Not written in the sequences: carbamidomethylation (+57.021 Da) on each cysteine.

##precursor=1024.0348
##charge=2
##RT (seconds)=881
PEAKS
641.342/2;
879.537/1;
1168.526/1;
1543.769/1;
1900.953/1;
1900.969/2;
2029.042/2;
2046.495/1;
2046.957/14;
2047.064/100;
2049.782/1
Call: VGYIAHPN[Deamidated]EADGLHAQLLK 0.55
Precursor neutral mass: 2046.055 Da
Peak identities:
* 879.537 = y_8
* 1543.769 = y_14
* 641.342 = b_6
* 1168.526 = b_11
* 1900.953 = b_18
* 2047.064 = precursor

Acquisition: Material from Oryza sativa was analysed. The study seeks protein interactors of DNR1, a rice factor regulating nitrogen use efficiency. DNR1-Flag was immunoprecipitated from transgenic rice lines and co-purified proteins were identified by mass spectrometry. Recorded for this sample: strain: Zhonghua 11; genotype: pAct::DNR1-Flag transgenic; treatment: anti-Flag co-immunoprecipitation of DNR1-Flag; extract: anti-Flag immunoprecipitate, gel band. Digestion of the proteins employed trypsin. Recorded with CID fragmentation (instrument: autoflex).